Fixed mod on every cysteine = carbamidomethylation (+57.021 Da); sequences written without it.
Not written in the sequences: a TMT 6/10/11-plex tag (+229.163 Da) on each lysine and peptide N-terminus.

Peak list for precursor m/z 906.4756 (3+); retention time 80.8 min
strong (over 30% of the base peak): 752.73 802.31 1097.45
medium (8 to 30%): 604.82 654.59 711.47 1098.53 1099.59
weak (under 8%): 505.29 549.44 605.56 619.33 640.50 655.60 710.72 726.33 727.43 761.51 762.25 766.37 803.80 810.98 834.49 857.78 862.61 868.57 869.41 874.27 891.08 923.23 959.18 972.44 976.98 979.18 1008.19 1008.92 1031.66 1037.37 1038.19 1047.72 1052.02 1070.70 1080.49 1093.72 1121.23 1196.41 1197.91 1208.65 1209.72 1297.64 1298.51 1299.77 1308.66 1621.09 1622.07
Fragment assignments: 766.37 is y6; 1097.45 is y9; 549.44 is y9++; 726.33 is b4; 604.82 is b9++; 654.59 is b10++; 710.72 is b11++; 761.51 is b12++; 810.98 is b13++; 976.98 is b16++; 752.73 is b12-H2O++; 802.31 is b13-H2O++; 727.43 is b4 13C; 1098.53 is y9 13C
Ranked matches: {"YLGYPVTNAVITVPAYFNDSQR": "90%"}
Modified residues: only the fixed ones
Molecular formula: C123[13C]4H190N29[15N]O36
Monoisotopic mass: 2716.4064 Da
Precursor mass error: -0.5 ppm
Matched intensity: 76%
Organism: Homo sapiens
Observed mass: 2716.405 Da
Peptide ends: one end was not made by the enzyme

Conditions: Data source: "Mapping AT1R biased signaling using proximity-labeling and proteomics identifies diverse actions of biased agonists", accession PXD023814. Source species: Homo sapiens. Sample conditions: material: cells (streptavidin-enriched proximity-labeled proteins); genotype: doxycycline-inducible AT1R-APEX overexpression; extract: biotin-streptavidin enrichment; method: TMT multiplexed labeling, Orbitrap. Proteins were digested with trypsin. Which fragmentation method? CID. Fragment masses are of low resolution, good to about 0.5 m/z.